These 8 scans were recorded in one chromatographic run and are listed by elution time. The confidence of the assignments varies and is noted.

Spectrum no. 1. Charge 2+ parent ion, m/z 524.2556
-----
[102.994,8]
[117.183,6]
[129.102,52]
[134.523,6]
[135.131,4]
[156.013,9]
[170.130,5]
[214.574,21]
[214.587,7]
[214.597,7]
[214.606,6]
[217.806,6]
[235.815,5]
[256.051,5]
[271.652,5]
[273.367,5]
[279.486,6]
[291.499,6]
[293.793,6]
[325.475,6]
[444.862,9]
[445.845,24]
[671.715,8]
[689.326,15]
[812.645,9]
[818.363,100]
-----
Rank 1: TKEEEQQR 0.60; alternatively other 0.40
Ion assignments:
- y5, 689.326
- y6, 818.363

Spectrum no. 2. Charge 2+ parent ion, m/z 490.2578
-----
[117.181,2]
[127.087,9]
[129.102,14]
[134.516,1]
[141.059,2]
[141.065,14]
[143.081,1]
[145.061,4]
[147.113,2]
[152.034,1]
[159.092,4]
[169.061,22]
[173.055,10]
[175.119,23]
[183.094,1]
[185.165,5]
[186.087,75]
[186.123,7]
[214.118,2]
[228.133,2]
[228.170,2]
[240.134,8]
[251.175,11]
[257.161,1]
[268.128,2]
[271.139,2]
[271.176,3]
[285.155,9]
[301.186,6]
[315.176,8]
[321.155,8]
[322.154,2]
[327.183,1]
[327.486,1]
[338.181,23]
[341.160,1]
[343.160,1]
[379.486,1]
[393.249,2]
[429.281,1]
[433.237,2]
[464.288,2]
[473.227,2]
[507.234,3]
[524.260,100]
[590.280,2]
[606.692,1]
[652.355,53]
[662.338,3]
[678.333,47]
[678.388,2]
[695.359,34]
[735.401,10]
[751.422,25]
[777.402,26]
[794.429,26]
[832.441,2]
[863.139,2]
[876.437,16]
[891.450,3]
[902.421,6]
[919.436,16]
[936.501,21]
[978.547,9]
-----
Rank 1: unassigned

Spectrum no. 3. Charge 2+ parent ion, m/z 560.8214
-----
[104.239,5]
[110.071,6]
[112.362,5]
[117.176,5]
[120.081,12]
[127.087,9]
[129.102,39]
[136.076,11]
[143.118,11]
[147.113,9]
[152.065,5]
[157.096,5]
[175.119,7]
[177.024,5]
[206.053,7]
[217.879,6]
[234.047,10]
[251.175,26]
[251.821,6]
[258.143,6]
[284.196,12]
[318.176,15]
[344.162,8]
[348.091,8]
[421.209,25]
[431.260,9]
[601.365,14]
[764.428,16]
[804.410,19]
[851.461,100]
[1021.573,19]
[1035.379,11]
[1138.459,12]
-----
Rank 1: VGISYK[+42.0106]LNGK 0.99
Formula: C51H85N13O15
Calculated mass: 1119.6288 Da
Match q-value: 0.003
Ion assignments:
- y1, 147.113
- y3, 318.176
- y4, 431.260
- y5, 601.365
- y6, 764.428
- y7, 851.461
- y9, 1021.573
- b2, 157.096
- a2, 129.102
- internal-GIS, 258.143
- internal-K[+42.0106]L, 284.196
- internal-SYK[+42.0106], 421.209
- imm Y, 136.076
- imm K(ac), 143.118

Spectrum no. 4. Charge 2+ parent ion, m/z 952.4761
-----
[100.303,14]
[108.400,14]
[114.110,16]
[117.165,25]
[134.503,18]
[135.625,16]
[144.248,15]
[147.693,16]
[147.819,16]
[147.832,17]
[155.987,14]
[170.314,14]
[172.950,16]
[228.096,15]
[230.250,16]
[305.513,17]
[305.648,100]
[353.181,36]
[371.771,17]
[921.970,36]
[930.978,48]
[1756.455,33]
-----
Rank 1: no confident match

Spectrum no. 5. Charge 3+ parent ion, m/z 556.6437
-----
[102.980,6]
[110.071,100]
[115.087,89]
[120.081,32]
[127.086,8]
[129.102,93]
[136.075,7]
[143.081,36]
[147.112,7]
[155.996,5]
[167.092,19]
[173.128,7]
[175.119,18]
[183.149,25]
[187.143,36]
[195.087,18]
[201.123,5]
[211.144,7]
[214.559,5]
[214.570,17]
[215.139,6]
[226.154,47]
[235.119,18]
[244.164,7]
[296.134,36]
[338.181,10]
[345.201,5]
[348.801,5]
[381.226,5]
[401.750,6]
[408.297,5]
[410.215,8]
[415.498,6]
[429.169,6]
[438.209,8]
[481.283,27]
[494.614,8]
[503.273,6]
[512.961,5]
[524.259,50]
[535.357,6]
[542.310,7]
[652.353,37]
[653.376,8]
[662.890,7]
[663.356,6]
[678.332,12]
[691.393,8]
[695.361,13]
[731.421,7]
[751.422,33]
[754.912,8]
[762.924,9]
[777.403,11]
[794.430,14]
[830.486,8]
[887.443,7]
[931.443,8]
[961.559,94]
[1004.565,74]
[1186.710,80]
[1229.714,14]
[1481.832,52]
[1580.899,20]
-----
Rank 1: unassigned

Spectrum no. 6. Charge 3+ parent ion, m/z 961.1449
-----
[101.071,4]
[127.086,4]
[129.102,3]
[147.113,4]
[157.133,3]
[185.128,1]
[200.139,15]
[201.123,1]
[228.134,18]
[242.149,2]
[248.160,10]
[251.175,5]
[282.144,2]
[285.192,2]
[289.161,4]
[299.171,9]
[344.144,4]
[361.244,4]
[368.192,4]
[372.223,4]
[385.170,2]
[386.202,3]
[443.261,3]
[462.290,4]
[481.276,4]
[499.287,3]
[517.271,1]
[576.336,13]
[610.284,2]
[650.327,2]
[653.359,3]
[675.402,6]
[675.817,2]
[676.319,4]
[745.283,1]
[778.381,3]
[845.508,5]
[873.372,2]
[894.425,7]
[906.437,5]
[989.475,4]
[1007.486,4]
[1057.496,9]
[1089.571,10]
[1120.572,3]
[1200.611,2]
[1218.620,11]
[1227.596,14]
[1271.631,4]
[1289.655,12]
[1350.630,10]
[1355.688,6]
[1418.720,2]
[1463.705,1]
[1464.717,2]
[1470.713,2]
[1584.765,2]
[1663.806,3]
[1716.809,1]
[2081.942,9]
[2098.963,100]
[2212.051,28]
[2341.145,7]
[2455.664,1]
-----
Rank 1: NLASLK[+42.0106]IPSAEMNDKGLYTFEVENR 0.99
Formula: C126H201N33O42S
Calculated mass: 2880.4328 Da
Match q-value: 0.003
Ion assignments:
- y2, 289.161
- y4, 517.271
- y7, 894.425
- y8, 1057.496
- y10, 1227.596
- y11, 1355.688
- y12, 1470.713
- y13, 1584.765
- b2, 228.134
- b3, 299.171
- b4, 386.202
- b5, 499.287
- y18-H2O, 2081.942
- b3-NH3, 282.144
- b4-H2O, 368.192
- b5-H2O, 481.276
- a2, 200.139
- internal-PSAE, 385.170

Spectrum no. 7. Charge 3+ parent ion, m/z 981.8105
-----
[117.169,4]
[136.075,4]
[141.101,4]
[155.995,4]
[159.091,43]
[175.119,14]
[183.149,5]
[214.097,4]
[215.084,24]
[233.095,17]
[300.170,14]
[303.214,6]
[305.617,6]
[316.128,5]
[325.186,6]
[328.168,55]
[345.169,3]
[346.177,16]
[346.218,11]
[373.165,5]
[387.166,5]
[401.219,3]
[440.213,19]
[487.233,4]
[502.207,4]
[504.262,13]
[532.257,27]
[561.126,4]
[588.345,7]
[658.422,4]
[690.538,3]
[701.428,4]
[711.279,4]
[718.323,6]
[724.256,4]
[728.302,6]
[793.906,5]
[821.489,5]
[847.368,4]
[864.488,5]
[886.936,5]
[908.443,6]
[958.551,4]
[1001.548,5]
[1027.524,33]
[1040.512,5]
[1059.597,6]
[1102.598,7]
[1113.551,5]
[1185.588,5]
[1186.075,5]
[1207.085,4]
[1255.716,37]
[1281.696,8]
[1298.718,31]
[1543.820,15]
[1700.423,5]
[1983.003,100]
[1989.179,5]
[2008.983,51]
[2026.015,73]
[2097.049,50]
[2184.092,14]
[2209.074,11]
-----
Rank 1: not identified

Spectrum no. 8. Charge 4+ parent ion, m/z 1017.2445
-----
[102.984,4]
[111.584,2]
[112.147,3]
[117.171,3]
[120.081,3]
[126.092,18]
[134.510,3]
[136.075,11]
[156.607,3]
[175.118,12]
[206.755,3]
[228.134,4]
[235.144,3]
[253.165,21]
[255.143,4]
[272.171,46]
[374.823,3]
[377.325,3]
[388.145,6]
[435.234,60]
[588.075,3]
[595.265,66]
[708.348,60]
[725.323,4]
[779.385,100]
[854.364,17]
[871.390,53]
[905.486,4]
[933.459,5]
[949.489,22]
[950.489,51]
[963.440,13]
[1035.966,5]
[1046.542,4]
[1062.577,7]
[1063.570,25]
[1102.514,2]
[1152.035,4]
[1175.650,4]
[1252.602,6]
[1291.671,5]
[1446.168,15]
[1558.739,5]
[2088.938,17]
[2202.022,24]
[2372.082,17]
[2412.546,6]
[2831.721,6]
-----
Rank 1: unidentified

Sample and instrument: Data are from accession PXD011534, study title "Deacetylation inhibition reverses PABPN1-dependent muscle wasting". The biological material was derived from Mus musculus. The digestion used trypsin. What were the spectra measured on? Q Exactive.